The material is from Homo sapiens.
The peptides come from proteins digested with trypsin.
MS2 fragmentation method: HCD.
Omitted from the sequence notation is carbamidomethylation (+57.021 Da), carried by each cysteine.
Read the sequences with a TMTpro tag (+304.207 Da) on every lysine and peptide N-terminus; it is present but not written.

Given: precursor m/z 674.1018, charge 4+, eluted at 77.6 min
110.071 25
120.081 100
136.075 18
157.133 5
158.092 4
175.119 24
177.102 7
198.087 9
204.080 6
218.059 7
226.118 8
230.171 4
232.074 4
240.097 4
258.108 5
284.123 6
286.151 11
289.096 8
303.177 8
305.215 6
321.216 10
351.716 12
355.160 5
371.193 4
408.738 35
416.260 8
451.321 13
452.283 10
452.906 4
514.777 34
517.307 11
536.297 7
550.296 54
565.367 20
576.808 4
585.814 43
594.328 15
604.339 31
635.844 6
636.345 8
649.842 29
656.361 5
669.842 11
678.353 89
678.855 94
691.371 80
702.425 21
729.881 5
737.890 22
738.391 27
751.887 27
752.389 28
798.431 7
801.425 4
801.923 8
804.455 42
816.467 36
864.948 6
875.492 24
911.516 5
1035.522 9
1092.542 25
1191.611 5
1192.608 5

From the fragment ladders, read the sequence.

A neutral mass of 2692.378 Da follows from the precursor at m/z 674.1018 with charge 4+.

y ladder, read from the C-terminal end, beginning with water plus a proton (19.018):
y1 175.119: +156.101 = R
y2 303.177: +128.058 = Q
y3 416.260: +113.083 = L/I
y4 517.307: +101.047 = T
y5 604.339: +87.032 = S
y6 691.371: +87.032 = S
y7 804.455: +113.084 = L/I
y8 875.492: +71.037 = A
y9 1035.522: +160.030 = C(+57.02)
y10 1092.542: +57.020 = G
y11 1191.611: +99.069 = V
Last y ion to whole peptide (MH+): 1501.77 = a stretch of undetermined residues

The b-ion series, read from the N-terminus, with a start of 1.007 (one proton):
b1 452.283: +451.276 = F with the terminal +304.21
b2 565.367: +113.084 = L/I
b3 702.425: +137.058 = H
b4 816.467: +114.042 = N

The complement of y 1191.611 lies 686.31 from b 816.467: a stretch of undetermined residues

Reading, N- to C-terminus: FLHN<gap 686.31>VGCALSSTLQR (unresolved stretches are given as masses). L is written for L/I.

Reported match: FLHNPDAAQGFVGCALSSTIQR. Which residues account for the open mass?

686.31 Da is PDAAQGF, whose residues add up to 686.302.
Calculated mass 2692.372 Da; observed 2692.378 Da.

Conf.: confident
Fragment ions:
H immonium	110.071
F immonium	120.081
y1-NH3	158.092
y1	175.119
internal CA-CO	204.080
internal GC	218.059
internal CA	232.074
internal DAA	258.108
internal PDA	284.123
y2-NH3	286.151
internal GCA	289.096
y2	303.177
whole tag	305.215
b3++	351.716
internal PDAA	355.160
b4++	408.738
y3	416.260
b1	452.283
b6++	514.777
y4	517.307
b7++	550.296
b2	565.367
b8-H2O++	576.808
b8++	585.814
y5	604.339
b9++	649.842
y12++	669.842
b10++	678.353
b10++ M+1	678.855
y6	691.371
b3	702.425
b11++	751.887
b11++ M+1	752.389
b12++	801.425
y7	804.455
b4	816.467
y8	875.492
y9	1035.522
y10	1092.542
y11	1191.611
y11 M+1	1192.608